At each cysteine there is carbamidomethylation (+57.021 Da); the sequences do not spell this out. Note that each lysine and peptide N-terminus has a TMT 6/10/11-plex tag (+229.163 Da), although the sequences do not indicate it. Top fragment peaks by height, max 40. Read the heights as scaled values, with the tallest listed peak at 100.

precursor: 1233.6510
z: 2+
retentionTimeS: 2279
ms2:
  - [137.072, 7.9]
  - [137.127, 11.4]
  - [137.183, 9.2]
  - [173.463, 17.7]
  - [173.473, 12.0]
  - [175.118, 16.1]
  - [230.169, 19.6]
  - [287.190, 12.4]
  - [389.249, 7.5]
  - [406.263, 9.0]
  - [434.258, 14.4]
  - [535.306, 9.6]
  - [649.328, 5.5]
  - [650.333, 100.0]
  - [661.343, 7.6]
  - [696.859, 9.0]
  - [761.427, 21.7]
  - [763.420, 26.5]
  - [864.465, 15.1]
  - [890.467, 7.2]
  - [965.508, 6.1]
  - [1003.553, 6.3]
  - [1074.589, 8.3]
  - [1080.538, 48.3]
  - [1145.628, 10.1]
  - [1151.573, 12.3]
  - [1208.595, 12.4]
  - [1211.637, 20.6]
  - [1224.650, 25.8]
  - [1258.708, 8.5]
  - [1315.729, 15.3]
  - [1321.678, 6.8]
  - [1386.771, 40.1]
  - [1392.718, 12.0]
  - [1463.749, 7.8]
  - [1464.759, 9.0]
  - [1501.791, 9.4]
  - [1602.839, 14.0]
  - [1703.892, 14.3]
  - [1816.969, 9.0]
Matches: {"GFTDLTTDAGLAALESWVLTR": "99%"}
Molecular formula: C108[13C]4H177N26[15N]O35 | Precursor mass error: -5.3 ppm | Share of listed intensity explained: 84% | Bond coverage: 17 of 20 | Source protein: Elongation factor 1-beta (CTHT_0047780, G0SAU1) | Observed mass: 2465.287 Da | Order taken from the database: S16-V18, L19-T20
Peak assignments:
* 175.118 = y1
* 230.169 = cleaved tag
* 287.190 = b1
* 389.249 = y3
* 406.263 = a2
* 434.258 = b2
* 535.306 = b3
* 650.333 = b4
* 761.427 = y6
* 763.420 = b5
* 864.465 = b6
* 890.467 = y7
* 965.508 = b7
* 1003.553 = y8
* 1074.589 = y9
* 1080.538 = b8
* 1145.628 = y10
* 1151.573 = b9
* 1208.595 = b10
* 1224.650 = precursor-H2O 2+
* 1258.708 = y11
* 1315.729 = y12
* 1321.678 = b11
* 1386.771 = y13
* 1392.718 = b12
* 1463.749 = b13
* 1464.759 = b13 isotope
* 1501.791 = y14
* 1602.839 = y15
* 1703.892 = y16
* 1816.969 = y17

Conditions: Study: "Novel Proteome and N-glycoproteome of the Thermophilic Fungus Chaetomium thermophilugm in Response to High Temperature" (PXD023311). The sample originates from Thermochaetoides thermophila. Conditions of this sample: strain: CGMCC 3.17990; material: mycelium; medium: CCM medium; time: 3 days growth; temperature: 30, 50 and 55 °C mixed in one TMT set; fraction: 12. Digest: trypsin. Instrument: Q Exactive Plus, HCD.